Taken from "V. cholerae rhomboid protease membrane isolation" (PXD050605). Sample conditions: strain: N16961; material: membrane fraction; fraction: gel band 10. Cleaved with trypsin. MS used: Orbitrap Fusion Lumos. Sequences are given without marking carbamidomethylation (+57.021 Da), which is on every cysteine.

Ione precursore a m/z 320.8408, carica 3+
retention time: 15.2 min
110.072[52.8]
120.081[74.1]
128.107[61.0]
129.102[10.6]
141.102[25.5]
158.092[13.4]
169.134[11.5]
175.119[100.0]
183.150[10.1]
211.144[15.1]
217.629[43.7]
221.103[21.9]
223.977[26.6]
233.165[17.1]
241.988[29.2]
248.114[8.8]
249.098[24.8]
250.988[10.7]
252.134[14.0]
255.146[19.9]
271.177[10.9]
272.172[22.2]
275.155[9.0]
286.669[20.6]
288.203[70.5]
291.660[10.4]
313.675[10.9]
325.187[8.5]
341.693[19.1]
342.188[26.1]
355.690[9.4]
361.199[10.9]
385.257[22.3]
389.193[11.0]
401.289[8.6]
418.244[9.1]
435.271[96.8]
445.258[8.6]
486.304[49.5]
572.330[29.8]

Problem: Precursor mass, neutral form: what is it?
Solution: Computed: 959.501 Da. Method: (m/z − 1.00728) × 3.

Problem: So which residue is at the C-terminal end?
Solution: R, that is, arginine.

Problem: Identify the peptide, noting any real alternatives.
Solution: M[Oxidation]LQHFIR
Reliability: 98%

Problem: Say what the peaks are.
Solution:
y1+	175.12
y2+	288.20
y3+	435.27
y4+	572.33
y4++	286.67
y1-NH3+	158.09
y2-NH3+	271.18
y3-NH3+	418.24
y5-NH3++	342.19
b3-CH4SO+	325.19
imm H	110.07
imm F	120.08

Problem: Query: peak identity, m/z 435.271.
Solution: The peak at m/z 435.271 is y3+: the last 3 residues (FIR), charge 1+.

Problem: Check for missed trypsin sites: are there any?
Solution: No.